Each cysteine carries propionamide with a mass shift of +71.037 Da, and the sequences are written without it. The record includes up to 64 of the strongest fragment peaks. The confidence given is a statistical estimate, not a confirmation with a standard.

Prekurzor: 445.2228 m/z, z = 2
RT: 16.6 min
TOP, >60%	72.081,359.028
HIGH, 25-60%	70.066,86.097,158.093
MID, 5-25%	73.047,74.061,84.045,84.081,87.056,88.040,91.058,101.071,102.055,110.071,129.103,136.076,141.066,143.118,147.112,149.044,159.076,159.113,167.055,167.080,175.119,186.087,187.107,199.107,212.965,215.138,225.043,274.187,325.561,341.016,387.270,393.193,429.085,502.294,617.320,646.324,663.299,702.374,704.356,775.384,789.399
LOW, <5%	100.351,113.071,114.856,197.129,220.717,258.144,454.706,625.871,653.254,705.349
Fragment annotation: 72.081 imm(V), 86.097 imm(L/I), 158.093 a2, 704.356 y6, 88.040 imm(D), 186.087 b2, 175.119 y1, 87.056 a1, 502.294 y4, 387.270 y3, 617.320 y5, 274.187 y2, 775.384 y7
Peptide: NASN(+0.98)DIVR
Reliability: almost certain, 98%
Modified residues: deamidation on N4
Molecular formula: C35H60N12O15
Share of listed intensity explained: 35%
Bonds covered: 7 of 7
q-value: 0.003
Protein: 26S proteasome non-ATPase regulatory subunit 1 (PSMD1, A0AAA9TQK0)
Species: Bos taurus

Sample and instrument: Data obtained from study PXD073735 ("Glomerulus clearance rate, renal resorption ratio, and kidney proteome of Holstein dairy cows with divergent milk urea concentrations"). Sample from Bos taurus. Sample details: strain: German Holstein; material: kidney cortex and medulla; medium: total mixed ration, 15% crude protein. Digestion was done with trypsin. The measurements were made on Q Exactive HF.